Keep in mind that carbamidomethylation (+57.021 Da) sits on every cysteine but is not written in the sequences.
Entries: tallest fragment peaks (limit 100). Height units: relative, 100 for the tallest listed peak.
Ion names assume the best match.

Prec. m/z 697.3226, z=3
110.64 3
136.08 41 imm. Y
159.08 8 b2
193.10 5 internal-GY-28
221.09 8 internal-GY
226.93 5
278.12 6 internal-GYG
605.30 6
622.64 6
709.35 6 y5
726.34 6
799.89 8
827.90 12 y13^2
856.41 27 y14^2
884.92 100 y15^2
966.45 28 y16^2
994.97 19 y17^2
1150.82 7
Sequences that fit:
- TGYGGGFNERENVEYIER, very likely
Elemental formula: C90H132N26O32
Precursor error: -2.0 ppm
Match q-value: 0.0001
Protein match: Zinc finger Ran-binding domain-containing protein 2 (ZRANB2, O95218)
Protein positions: 100-117

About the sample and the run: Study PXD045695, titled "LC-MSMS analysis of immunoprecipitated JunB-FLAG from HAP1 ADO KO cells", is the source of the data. Sampled organism(s): Homo sapiens. Experimental condition: strain: HAP1; material: cells; genotype: ADO knockout, transfected with JUNB-FLAG plasmid; health: chronic myelogenous leukemia derived cell line; treatment: non-targeting control siRNA; dose: 25 nM siRNA; medium: IMDM; extract: JUNB-FLAG immunoprecipitation (Flag-Trap), Arg-C digest. Instrument: Orbitrap Eclipse (fragmentation by HCD).